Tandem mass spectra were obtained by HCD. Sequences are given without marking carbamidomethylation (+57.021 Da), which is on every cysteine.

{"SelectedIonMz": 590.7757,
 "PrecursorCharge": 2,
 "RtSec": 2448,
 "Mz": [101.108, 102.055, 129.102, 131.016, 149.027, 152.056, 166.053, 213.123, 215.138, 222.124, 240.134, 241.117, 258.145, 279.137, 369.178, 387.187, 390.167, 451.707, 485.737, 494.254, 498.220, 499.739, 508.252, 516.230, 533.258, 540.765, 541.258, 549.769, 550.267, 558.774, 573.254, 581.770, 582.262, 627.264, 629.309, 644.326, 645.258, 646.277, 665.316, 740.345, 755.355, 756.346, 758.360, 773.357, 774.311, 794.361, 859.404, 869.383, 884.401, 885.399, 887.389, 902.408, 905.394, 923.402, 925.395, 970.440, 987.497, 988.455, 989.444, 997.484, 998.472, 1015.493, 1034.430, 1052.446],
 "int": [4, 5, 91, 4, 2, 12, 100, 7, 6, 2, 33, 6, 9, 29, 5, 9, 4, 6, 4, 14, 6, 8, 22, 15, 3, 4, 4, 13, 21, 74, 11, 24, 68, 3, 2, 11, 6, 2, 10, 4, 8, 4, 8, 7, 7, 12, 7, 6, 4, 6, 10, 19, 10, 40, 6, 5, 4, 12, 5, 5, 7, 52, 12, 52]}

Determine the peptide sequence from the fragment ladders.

The 2+ precursor ion, m/z 590.7757, has neutral mass 1179.537 Da.

y fragments, read from the C-terminus, starting with one water and one proton (19.018):
y1 166.053: +147.035 = M(+15.99)
y2 279.137: +113.084 = L/I
y? 665.316: +386.179 = residues left unassigned
y? 794.361: +129.045 = E
y? 923.402: +129.041 = E
y? 1052.446: +129.044 = E
How far from the last y ion to MH+? 128.10 = K

Reading from the N-terminal end, the b series starts at a proton (1.007):
b2 258.145: +257.138 = a gap (could be E + K, or R + T, in either order)
b3 387.187: +129.042 = E
b4 516.230: +129.043 = E
b5 644.326: +128.096 = K
b7 902.408: +258.082 = perhaps E + E
b8 1015.493: +113.085 = L/I
From the end of the b ladder to the whole peptide (MH+, less water): 147.04 = M(+15.99)

Sequence with mass gaps: KEEEK[258.082 Da]LM(ox). L stands for leucine or isoleucine, which have the same mass.

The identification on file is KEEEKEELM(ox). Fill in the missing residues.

EE accounts for the 258.082 gap (calc. 258.085).
Whole peptide: calculated 1179.533 Da, measured 1179.537.

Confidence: secure, 99%
Matched peaks:
y1 166.053
precursor-CH4SO²⁺ 558.774
precursor-NH3²⁺ 582.262
b8 1015.493
y8 1052.446
y7 923.402
b2-H2O 240.134
y2 279.137
precursor-H2O²⁺ 581.770
b8²⁺ 508.252
b7 902.408
b4 516.230
y8-H2O 1034.430
y6 794.361
b5 644.326
y5 665.316
y7-H2O 905.394
b3 387.187
b2 258.145
b6-H2O 755.355
b8-NH3²⁺ 499.739
b8-NH3 998.472
y7-CH4SO 859.404
b2-NH3 241.117
b7²⁺ 451.707
b4-H2O 498.220
y2-CH4SO 215.138
imm E 102.055
b3-H2O 369.178
b8-H2O 997.484
a8 987.497
a1 101.108
b6-NH3 756.346
b7-H2O 884.401
y3-H2O 390.167